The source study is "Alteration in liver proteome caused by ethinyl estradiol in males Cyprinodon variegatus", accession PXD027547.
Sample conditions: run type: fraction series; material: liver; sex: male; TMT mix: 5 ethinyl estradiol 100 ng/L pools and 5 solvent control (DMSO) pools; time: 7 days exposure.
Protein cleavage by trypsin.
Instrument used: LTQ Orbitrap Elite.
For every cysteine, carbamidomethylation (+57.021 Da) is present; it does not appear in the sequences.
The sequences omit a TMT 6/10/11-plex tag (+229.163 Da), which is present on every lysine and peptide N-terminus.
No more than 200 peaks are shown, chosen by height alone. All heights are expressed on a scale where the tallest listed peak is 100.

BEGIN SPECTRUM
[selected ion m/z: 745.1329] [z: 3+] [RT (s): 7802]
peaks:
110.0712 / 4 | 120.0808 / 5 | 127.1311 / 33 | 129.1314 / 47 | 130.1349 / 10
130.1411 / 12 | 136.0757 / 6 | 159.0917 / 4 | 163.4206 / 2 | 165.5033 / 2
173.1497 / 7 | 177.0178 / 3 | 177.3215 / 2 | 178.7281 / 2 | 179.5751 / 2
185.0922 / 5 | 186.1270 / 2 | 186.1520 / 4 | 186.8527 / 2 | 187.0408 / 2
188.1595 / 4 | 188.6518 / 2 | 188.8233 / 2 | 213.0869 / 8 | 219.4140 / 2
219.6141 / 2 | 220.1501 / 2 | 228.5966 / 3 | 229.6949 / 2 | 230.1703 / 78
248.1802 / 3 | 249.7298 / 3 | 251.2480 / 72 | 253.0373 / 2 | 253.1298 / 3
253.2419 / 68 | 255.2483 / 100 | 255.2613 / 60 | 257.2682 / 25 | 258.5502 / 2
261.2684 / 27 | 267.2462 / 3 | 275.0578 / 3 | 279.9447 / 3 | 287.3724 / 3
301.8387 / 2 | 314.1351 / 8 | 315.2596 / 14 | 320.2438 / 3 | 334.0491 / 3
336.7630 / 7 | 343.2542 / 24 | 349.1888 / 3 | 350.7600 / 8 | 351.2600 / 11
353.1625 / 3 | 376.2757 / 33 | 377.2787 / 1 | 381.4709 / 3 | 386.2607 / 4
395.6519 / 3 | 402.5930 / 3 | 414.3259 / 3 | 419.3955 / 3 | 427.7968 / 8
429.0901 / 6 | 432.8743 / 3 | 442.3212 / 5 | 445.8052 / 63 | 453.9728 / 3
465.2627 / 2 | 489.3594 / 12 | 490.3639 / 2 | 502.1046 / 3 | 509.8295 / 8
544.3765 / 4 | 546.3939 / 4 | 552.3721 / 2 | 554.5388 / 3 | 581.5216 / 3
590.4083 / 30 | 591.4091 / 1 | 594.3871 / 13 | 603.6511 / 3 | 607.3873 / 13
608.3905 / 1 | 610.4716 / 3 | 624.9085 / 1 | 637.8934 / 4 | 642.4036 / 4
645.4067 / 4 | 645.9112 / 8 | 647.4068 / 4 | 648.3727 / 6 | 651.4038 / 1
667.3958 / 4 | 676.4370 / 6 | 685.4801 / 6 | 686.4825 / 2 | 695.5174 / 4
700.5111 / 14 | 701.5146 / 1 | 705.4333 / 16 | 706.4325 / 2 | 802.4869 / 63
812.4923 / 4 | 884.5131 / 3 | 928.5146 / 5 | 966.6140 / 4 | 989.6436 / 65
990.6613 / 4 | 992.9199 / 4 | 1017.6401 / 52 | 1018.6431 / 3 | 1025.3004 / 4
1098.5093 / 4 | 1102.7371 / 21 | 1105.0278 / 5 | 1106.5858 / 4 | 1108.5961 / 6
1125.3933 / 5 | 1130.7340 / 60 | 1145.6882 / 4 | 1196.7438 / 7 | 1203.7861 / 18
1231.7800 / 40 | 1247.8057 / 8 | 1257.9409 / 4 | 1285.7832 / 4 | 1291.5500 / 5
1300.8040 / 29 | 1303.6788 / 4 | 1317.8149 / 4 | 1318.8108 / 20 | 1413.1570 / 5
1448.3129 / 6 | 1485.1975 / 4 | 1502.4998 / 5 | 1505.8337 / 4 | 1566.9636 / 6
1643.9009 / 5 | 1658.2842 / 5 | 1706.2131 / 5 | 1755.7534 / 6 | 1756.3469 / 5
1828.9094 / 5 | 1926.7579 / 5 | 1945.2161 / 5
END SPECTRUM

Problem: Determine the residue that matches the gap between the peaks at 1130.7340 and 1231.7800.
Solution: The separation is 101.0460, consistent with threonine (T) at residue mass 101.0477.

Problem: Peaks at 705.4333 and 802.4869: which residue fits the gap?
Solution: The distance between the peaks is 97.0536, which fits the residue mass of proline (P), 97.0528.

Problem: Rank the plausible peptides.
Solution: IKPGYLTSLPDTLK
Confidence in the match: 99%
Could also be: none

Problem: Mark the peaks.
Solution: 230.1703 intact tag, 802.4869 y5, 1130.7340 b6, 1017.6401 b5, 129.1314 reporter, 1231.7800 b7, 376.2757 y1, 127.1311 reporter, 590.4083 y3, 1300.8040 b8-H2O, 343.2542 b1, 1102.7371 a6, 1318.8108 b8, 1203.7861 a7, 705.4333 y4, 315.2596 a1, 700.5111 b2, 607.3873 b7-H2O 2+, 489.3594 y2, 130.1411 reporter, 130.1349 reporter, 314.1351 internal-PDT, 427.7968 b4 2+, 350.7600 b2 2+, 136.0757 Imm-Y, 1018.6431 b5 isotope, 490.3639 y2 isotope, 706.4325 y4 isotope, 701.5146 b2 isotope, 377.2787 y1 isotope, 591.4091 y3 isotope

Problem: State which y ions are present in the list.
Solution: y1, y2, y3, y4 and y5.